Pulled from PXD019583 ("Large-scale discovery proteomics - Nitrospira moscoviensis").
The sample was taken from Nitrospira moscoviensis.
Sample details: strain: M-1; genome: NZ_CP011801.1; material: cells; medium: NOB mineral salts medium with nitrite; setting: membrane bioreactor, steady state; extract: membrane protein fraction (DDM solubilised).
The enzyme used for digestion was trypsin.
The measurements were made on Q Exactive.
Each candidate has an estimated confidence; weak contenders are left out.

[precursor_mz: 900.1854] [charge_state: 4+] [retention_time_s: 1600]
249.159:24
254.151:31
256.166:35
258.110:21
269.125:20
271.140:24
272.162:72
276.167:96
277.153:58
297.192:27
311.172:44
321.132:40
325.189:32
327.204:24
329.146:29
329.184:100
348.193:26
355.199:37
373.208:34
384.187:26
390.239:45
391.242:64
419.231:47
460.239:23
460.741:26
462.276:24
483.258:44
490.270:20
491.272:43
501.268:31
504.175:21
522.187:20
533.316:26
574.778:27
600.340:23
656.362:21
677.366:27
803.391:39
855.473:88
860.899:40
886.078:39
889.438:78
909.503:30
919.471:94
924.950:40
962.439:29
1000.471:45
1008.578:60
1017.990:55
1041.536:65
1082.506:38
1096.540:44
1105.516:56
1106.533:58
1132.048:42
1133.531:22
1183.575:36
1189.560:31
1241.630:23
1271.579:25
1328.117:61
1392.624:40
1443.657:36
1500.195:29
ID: TAVTQVLTEGGYDVEWKDEQTVHTGYREETR
Reliability: very strong
PTMs: none; Calculated monoisotopic mass: 3596.7019 Da; Explained intensity: 37%; Cleavages seen: 16 of 30; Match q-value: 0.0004; From protein: Lipoprotein (NITMOv2_1165, A0A0K2G9E7); Protein's organism: Nitrospira moscoviensis
Peak labels: {"329.184": "int. VTQ", "276.167": "y2", "272.162": "b3", "1328.117": "y22^2", "1017.990": "y16^2", "311.172": "int. VTQ-18", "483.258": "b5-18", "1132.048": "y18^2", "1392.624": "y23^2", "860.899": "y14^2", "924.950": "y15^2", "803.391": "y13^2", "1082.506": "y17^2", "355.199": "b4-18", "373.208": "b4", "1189.560": "y19^2", "501.268": "b5", "254.151": "b3-18", "962.439": "y24^3", "574.778": "y9^2", "600.340": "b6"}